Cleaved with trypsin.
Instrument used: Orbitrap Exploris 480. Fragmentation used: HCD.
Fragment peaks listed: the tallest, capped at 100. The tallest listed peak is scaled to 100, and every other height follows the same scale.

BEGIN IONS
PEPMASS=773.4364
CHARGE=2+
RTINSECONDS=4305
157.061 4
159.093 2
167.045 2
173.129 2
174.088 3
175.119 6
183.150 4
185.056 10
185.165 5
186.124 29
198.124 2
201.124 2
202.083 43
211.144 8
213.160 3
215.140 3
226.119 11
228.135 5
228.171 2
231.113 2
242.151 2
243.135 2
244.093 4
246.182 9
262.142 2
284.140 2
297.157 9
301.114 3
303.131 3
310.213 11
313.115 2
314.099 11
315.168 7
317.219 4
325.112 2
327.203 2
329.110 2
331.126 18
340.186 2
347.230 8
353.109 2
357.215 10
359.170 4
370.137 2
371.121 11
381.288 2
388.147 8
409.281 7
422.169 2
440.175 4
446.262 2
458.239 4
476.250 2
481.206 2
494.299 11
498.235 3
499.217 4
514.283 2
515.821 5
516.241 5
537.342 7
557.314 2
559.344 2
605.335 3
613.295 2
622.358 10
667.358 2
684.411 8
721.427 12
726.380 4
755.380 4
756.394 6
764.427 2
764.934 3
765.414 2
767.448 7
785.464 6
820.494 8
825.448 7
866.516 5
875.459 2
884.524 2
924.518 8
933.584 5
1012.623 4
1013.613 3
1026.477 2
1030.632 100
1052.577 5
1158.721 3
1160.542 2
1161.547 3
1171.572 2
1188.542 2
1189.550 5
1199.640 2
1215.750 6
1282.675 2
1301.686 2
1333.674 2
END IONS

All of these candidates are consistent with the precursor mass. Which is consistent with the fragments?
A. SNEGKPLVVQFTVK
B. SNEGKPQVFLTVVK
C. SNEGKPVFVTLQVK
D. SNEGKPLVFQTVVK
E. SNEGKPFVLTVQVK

SNEGKPLVVQFTVK, labeled A. The counts of b and y ions that match are 21 for A, 11 for B, 11 for C, 15 for D and 11 for E.

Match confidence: 0.99
Fragment ions:
| m/z | ion |
|---|---|
| 173.129 | internal TV-CO |
| 174.088 | a2 |
| 183.150 | internal PL-CO |
| 185.056 | b2-NH3 |
| 185.165 | internal LV-CO |
| 186.124 | internal GK |
| 201.124 | internal TV |
| 202.083 | b2 |
| 211.144 | internal PL |
| 213.160 | internal LV |
| 228.135 | internal VQ |
| 228.171 | y2-H2O |
| 244.093 | internal NE |
| 246.182 | y2 |
| 297.157 | internal EGK-H2O |
| 301.114 | internal NEG |
| 303.131 | a3 |
| 310.213 | internal PLV |
| 313.115 | b3-H2O |
| 314.099 | b3-NH3 |
| 315.168 | internal EGK |
| 327.203 | internal VVQ |
| 331.126 | b3 |
| 347.230 | y3 |
| 370.137 | b4-H2O |
| 371.121 | b4-NH3 |
| 388.147 | b4 |
| 409.281 | internal PLVV |
| 476.250 | internal VQFT |
| 494.299 | y4 |
| 498.235 | b5-H2O |
| 499.217 | b5-NH3 |
| 515.821 | y9++ |
| 516.241 | b5 |
| 537.342 | internal PLVVQ |
| 605.335 | y5-NH3 |
| 613.295 | b6 |
| 622.358 | y5 |
| 684.411 | internal PLVVQF |
| 721.427 | y6 |
| 726.380 | b7 |
| 764.427 | precursor-H2O++ |
| 764.934 | precursor-H2O++ isotope |
| 820.494 | y7 |
| 825.448 | b8 |
| 924.518 | b9 |
| 933.584 | y8 |
| 1012.623 | y9-H2O |
| 1013.613 | y9-NH3 |
| 1030.632 | y9 |
| 1052.577 | b10 |
| 1158.721 | y10 |
| 1199.640 | b11 |
| 1215.750 | y11 |
| 1282.675 | b12-H2O |